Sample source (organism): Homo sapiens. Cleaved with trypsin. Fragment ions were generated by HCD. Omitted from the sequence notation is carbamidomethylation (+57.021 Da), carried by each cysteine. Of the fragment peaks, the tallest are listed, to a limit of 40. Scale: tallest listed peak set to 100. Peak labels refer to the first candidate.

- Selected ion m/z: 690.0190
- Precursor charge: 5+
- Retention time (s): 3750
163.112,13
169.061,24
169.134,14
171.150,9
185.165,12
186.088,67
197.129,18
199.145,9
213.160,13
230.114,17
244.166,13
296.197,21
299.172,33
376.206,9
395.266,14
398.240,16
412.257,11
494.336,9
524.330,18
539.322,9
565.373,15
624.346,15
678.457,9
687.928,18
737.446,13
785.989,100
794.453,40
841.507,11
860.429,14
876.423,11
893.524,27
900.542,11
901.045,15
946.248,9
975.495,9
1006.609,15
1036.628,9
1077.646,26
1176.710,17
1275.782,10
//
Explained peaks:
624.346	y5
794.453	y7 +GL
893.524	y8 +V
1006.609	y9 +I
1077.646	y10 +A
539.322	y10^2
1176.710	y11 +V
1275.782	y12 +V
687.928	y13^2 +V
785.989	y15^2 +PV
524.330	y15^3
900.542	y17^2 +TQ
186.088	b2 +GQ
299.172	b3 +L
398.240	b4 +V
841.507	y16-NH3^2
169.061	b2-NH3
169.134	int(PV-CO)
171.150	int(VV-CO)
185.165	int(LV-CO)
197.129	int(PV)
199.145	int(VV)
213.160	int(LV)
230.114	int(TQ)
296.197	int(PVV)
395.266	int(PVVV)
494.336	int(PVVVV)
565.373	int(PVVVVA)
901.045	y17^2 13C
Top hit: GQLVVNPEALKILSAITQPVVVVAIVGLYRTGK
Confidence: 90%
Formula: C159H273N41O43 | Calculated mass: 3445.0436 Da | Protein: Guanylate-binding protein 2 (GBP2, P32456) | Taxon: Homo sapiens | Order not shown by the fragments: G1-Q2, V5-I16, T17-Q18, P19-V20, G27-L28, Y29-K33